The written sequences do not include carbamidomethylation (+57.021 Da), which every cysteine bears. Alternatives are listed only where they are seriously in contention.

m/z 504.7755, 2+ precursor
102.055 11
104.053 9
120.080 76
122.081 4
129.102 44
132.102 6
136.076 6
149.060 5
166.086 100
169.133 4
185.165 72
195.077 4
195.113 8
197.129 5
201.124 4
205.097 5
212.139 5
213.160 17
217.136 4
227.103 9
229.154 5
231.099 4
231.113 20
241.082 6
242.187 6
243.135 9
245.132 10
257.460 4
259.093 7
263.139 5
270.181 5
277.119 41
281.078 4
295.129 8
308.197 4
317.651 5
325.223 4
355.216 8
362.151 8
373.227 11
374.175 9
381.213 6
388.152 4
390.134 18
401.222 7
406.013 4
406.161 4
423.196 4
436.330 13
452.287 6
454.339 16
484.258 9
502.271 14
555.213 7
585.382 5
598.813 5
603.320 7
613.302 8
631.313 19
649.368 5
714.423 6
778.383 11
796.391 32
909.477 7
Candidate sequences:
#1 VIKLMEEF 0.99
Theoretical neutral mass: 1007.5362 Da; Explained intensity: 66%; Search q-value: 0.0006; Source protein: ATP-dependent RNA helicase glh-4 (glh-4, O76743); Protein positions: 795-802; Neutral mass: 1007.536 Da
Fragment annotation:
102.055 11 imm(E)
104.053 9 imm(M)
120.080 76 imm(F)
122.081 4 unassigned
129.102 44 unassigned
132.102 6 unassigned
136.076 6 unassigned
149.060 5 unassigned
166.086 100 y1
169.133 4 unassigned
185.165 72 a2
195.077 4 unassigned
195.113 8 unassigned
197.129 5 unassigned
201.124 4 unassigned
205.097 5 unassigned
212.139 5 unassigned
213.160 17 b2
217.136 4 LM-CO internal
227.103 9 unassigned
229.154 5 unassigned
231.099 4 EE-CO internal
231.113 20 unassigned
241.082 6 EE-H2O internal
242.187 6 IK internal
243.135 9 unassigned
245.132 10 LM internal
257.460 4 unassigned
259.093 7 EE internal
263.139 5 unassigned
270.181 5 unassigned
277.119 41 y2-H2O
281.078 4 unassigned
295.129 8 y2
308.197 4 unassigned
317.651 5 unassigned
325.223 4 unassigned
355.216 8 unassigned
362.151 8 unassigned
373.227 11 KLM internal
374.175 9 LME internal
381.213 6 unassigned
388.152 4 unassigned
390.134 18 MEE internal
401.222 7 unassigned
406.013 4 unassigned
406.161 4 y3-H2O
423.196 4 unassigned
436.330 13 b4-H2O
452.287 6 unassigned
454.339 16 b4
484.258 9 unassigned
502.271 14 KLME internal
555.213 7 y4
585.382 5 b5
598.813 5 unassigned
603.320 7 unassigned
613.302 8 unassigned
631.313 19 unassigned
649.368 5 unassigned
714.423 6 b6
778.383 11 y6-H2O
796.391 32 y6
909.477 7 y7

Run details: organism=Caenorhabditis elegans. Recorded for this sample: strain: syp-4::ha(ie29); gfp::cosa-1(meIs8); genotype: HA-tagged SYP-4, GFP-tagged COSA-1; material: meiotic nuclei from germline; time: young adult (48 hours after L1); medium: peptone-enriched nematode growth medium with E. coli OP50; treatment: bait: anti-HA antibody (SYP-4::HA); extract: anti-HA immunoprecipitation, in-gel digestion. The sample was digested using chymotrypsin.